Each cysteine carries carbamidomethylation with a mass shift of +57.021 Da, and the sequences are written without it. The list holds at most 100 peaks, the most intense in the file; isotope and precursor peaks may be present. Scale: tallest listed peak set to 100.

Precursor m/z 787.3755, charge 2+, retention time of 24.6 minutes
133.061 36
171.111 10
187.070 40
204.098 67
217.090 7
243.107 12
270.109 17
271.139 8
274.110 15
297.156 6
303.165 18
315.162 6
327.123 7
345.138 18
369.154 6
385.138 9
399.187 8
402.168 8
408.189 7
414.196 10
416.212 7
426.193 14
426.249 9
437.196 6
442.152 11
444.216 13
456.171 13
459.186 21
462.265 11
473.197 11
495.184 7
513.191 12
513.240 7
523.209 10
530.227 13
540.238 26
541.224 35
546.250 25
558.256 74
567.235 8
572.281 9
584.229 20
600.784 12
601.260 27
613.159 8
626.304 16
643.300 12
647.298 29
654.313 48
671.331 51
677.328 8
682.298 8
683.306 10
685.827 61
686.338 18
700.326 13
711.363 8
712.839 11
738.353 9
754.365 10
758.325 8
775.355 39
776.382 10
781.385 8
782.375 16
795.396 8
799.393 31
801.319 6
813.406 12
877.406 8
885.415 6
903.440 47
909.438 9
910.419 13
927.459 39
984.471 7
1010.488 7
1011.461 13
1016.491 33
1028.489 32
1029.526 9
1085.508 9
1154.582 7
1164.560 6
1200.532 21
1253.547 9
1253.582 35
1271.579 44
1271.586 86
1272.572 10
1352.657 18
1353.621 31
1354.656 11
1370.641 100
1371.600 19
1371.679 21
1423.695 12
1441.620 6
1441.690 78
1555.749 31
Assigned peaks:
133.06 y1
171.11 int AV
187.07 y2-NH3
204.10 y2
243.11 int AGN
270.11 b3-H2O
271.14 int GNV
303.17 y3
327.12 b4-H2O
345.14 b4
442.15 b5-NH3
459.19 b5
540.24 b6-H2O
541.22 b6-NH3
546.25 y6
558.26 b6
647.30 y7
654.31 b7-NH3
671.33 b7
758.33 y8-NH3
775.36 y8
781.39 b8-H2O
782.38 b8-NH3
799.39 b8
885.42 y9-H2O
909.44 b9-H2O
910.42 b9-NH3
927.46 b9
1010.49 b10-H2O
1011.46 b10-NH3
1016.49 y10
1028.49 b10
1085.51 b11
1200.53 b12
1253.58 b13-H2O
1271.59 b13
1352.66 b14-H2O
1353.62 b14-NH3
1370.64 b14
1423.70 b15-H2O
1441.69 b15
First choice: DTAGNVLQQTGDAVAN (prob. 99%)
Mods: none
Chemical formula: C63H104N20O27
Calculated mass: 1572.7380 Da
Precursor mass error: -1.0 ppm
Bonds covered: 12 of 15
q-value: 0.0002
Precursor neutral mass: 1572.736 Da
Specificity: one end was not made by the enzyme
Order not fixed by the main ion series: D1-G4

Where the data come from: Recorded for this sample: organism: Physcomitrella patens. Enzyme: trypsin. Instrument of acquisition: TripleTOF 5600.